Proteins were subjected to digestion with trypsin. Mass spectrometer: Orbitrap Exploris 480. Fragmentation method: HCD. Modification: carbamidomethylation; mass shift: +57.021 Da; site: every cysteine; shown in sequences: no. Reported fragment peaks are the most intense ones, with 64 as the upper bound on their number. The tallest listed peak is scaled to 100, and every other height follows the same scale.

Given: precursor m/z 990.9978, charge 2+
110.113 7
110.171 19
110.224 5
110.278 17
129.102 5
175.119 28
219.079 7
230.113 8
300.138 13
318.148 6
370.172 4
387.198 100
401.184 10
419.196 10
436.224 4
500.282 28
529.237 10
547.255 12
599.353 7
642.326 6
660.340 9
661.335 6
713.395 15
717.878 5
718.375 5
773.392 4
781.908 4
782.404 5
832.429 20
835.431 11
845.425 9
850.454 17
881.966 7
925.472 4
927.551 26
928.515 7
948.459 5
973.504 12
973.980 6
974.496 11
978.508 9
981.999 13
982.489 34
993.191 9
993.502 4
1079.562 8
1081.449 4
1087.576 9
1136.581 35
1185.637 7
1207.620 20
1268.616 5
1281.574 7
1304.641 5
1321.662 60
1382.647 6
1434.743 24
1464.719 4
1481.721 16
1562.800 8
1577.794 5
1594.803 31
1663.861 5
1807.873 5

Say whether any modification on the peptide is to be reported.
No, none to report.

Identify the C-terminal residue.
Arginine (R)

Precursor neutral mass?
It comes to 1979.981 Da, via (m/z − 1.00728) × 2.

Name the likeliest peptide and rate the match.
MSVTQINAGTQHNVIPDR [high]

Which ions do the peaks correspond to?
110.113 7 ?
110.171 19 ?
110.224 5 ?
110.278 17 ?
129.102 5 ?
175.119 28 y1+
219.079 7 b2+
230.113 8 TQ internal
300.138 13 b3-H2O+
318.148 6 b3+
370.172 4 y3-NH3+
387.198 100 y3+
401.184 10 b4-H2O+
419.196 10 b4+
436.224 4 ?
500.282 28 y4+
529.237 10 ?
547.255 12 b5+
599.353 7 y5+
642.326 6 b6-H2O+
660.340 9 b6+
661.335 6 y12++
713.395 15 y6+
717.878 5 y13++
718.375 5 y13++ isotope
773.392 4 y14-NH3++
781.908 4 y14++
782.404 5 y14++ isotope
832.429 20 y15++
835.431 11 ?
845.425 9 b8+
850.454 17 y7+
881.966 7 y16++
925.472 4 y17++
927.551 26 ?
928.515 7 ?
948.459 5 ?
973.504 12 ?
973.980 6 ?
974.496 11 ?
978.508 9 y8+
981.999 13 parent-H2O++
982.489 34 parent-NH3++
993.191 9 ?
993.502 4 ?
1079.562 8 y9+
1081.449 4 ?
1087.576 9 ?
1136.581 35 y10+
1185.637 7 ?
1207.620 20 y11+
1268.616 5 b12+
1281.574 7 ?
1304.641 5 y12-NH3+
1321.662 60 y12+
1382.647 6 b13+
1434.743 24 y13+
1464.719 4 ?
1481.721 16 b14+
1562.800 8 y14+
1577.794 5 b15-NH3+
1594.803 31 b15+
1663.861 5 y15+
1807.873 5 ?

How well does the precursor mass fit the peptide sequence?
Calculation gives m/z 990.9996, hence an error of -1.8 ppm.

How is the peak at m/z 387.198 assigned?
That's y3+ at m/z 387.198, in other words the last 3 residues (PDR), charge 1+.